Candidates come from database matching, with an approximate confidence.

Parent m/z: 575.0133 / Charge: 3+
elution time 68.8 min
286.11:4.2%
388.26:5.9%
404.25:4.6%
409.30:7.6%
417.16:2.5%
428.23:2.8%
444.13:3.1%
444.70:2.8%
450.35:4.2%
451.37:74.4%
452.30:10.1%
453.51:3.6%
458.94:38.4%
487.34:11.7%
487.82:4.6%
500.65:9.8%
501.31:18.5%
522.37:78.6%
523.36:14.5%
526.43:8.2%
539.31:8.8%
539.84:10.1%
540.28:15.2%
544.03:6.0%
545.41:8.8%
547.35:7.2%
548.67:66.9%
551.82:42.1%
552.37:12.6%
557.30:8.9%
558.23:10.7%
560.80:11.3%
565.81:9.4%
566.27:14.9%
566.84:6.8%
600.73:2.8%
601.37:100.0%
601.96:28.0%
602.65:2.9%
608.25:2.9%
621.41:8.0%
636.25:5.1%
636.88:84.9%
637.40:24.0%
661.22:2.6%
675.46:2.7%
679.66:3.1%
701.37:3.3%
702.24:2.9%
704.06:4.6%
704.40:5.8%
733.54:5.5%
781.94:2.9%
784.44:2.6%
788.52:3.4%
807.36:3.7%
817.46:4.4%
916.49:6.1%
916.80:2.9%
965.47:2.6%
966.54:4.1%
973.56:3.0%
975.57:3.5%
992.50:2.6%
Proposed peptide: [TMTpro]-NGEVLVGEVAK[TMTpro], firm, 99%
Mods: a TMTpro tag on the N-terminus and a TMTpro tag on K11
Formula: C64[13C]14H133N15[15N]4O23
Backbone bonds with an ion: 7 of 10
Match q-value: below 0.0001
From protein: Chaperone protein DnaK (dnaK, A0ABY3WCL9)
Organism: Streptomyces formicae
Fragment annotation: y(1) (451.37), y(2) (522.37), y(3) (621.41), y(5) (807.36), y(5)^2 (404.25), b(4) (704.40), b(5) (817.46), b(6) (916.49), b(6)^2 (458.94), b(7) (973.56), b(7)^2 (487.34), b(8)^2 (551.82), b(9)^2 (601.37), b(10)^2 (636.88), y(7)-18^2 (501.31), y(1) 13C (452.30), y(2) 13C (523.36)

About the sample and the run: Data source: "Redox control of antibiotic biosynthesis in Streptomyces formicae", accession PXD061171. The sample comes from Streptomyces formicae. Recorded for this sample: material: whole-cell biomass; medium: SFM agar; time: 5 days growth. Peptides were produced with trypsin as the protease. Setup: Orbitrap Eclipse, CID. Fragment m/z values are accurate only to about 0.5.